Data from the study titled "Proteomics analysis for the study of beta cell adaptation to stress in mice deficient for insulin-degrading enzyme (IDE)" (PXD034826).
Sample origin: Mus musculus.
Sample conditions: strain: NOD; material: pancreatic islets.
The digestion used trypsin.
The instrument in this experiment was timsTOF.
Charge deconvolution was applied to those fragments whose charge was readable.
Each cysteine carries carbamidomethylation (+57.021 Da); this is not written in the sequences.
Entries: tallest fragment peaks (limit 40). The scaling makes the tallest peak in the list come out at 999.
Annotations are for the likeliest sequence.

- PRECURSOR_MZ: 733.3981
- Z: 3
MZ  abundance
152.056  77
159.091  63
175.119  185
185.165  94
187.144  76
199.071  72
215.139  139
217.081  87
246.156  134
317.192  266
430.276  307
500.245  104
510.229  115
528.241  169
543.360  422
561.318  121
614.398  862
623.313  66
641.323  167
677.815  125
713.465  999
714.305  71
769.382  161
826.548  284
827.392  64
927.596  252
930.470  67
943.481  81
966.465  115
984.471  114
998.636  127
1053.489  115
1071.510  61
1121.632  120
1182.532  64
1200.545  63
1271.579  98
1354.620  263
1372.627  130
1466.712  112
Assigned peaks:
- y(1), 175.119
- y(2), 246.156
- y(3), 317.192
- y(4), 430.276
- y(5), 543.360
- y(6), 614.398
- y(7), 713.465
- y(8), 826.548
- y(9), 927.596
- y(10), 998.636
- b(7), 528.241
- b(8), 641.323
- b(9), 769.382
- b(12), 984.471
- b(13), 1071.510
- b(14), 1200.545
- b(15), 1271.579
- b(16), 1372.627
- b(7)-H2O, 510.229
- b(8)-H2O, 623.313
- b(12)-H2O, 966.465
- b(13)-H2O, 1053.489
- b(14)-H2O, 1182.532
- b(16)-H2O, 1354.620
- a(7), 500.245
- TL-CO internal, 187.144
- SE-H2O internal, 199.071
- TL internal, 215.139
- SE internal, 217.081
Best hit: AGEGGGVIQGSASEATLVALLAAR
Reliability: high, 99%
PTMs: none; Chemical formula: C93H160N28O33; Calculated mass: 2197.1703 Da; Mass error: +1.0 ppm; Share of listed intensity explained: 86%; Bonds covered: 15 of 23; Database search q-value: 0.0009; Organism: Mus musculus; Precursor neutral mass: 2197.172 Da; Residues the ladder does not order: A1-V7, G10-A12